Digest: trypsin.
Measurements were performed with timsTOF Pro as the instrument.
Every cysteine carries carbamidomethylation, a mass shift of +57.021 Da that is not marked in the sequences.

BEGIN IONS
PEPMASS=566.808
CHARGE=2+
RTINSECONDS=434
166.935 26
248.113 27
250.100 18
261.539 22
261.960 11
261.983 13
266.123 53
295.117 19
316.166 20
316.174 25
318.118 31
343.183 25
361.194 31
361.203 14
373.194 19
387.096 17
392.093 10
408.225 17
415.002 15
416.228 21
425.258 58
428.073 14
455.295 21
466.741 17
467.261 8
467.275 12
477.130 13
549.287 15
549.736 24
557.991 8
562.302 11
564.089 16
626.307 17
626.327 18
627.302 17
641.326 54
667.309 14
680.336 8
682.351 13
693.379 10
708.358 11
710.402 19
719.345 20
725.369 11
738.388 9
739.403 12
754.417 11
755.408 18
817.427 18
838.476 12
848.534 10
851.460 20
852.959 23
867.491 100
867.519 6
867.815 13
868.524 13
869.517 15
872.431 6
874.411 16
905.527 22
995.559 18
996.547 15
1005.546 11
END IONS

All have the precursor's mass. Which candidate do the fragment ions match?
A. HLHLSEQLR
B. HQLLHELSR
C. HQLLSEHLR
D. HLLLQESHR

Candidate C: HQLLSEHLR. Matched b and y ions stand at 1 for A, 5 for B, 7 for C and 1 for D.

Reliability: 0.99
Marked peaks: 248.113 b(2)-H2O | 266.123 b(2) | 361.194 b(3)-H2O | 408.225 y(3)-NH3 | 425.258 y(3) | 562.302 b(5)-NH3 | 641.326 y(5) | 708.358 b(6) | 754.417 y(6) | 867.491 y(7) | 995.559 y(8)